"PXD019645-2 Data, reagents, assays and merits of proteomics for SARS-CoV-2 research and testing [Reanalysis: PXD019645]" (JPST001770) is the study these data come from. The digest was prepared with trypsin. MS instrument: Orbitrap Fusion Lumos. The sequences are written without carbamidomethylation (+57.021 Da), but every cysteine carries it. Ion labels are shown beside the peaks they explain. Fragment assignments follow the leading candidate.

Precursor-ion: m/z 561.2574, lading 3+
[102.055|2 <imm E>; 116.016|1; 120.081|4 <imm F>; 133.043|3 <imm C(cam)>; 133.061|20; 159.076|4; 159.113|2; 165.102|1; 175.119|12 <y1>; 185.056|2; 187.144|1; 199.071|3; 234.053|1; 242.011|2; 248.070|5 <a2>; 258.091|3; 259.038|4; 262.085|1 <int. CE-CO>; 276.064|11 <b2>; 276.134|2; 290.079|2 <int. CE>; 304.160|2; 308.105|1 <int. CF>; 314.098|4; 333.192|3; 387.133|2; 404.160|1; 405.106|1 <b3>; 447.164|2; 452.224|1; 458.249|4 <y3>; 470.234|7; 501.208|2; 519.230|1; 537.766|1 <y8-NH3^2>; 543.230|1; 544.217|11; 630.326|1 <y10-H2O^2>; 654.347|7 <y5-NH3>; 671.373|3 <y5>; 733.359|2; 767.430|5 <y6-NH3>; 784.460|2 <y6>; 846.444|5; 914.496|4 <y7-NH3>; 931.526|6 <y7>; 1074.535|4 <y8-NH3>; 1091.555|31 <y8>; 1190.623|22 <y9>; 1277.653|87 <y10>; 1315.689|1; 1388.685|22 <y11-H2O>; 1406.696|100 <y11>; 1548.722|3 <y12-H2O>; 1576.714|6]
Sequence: DCESVCFIGRPWR, 0.99
Chemical formula: C72H108N22O21S2
Monoisotopic mass: 1680.7501 Da
Precursor neutral mass: 1680.750 Da
Order taken from the database: D1-C2, G9-R10, P11-W12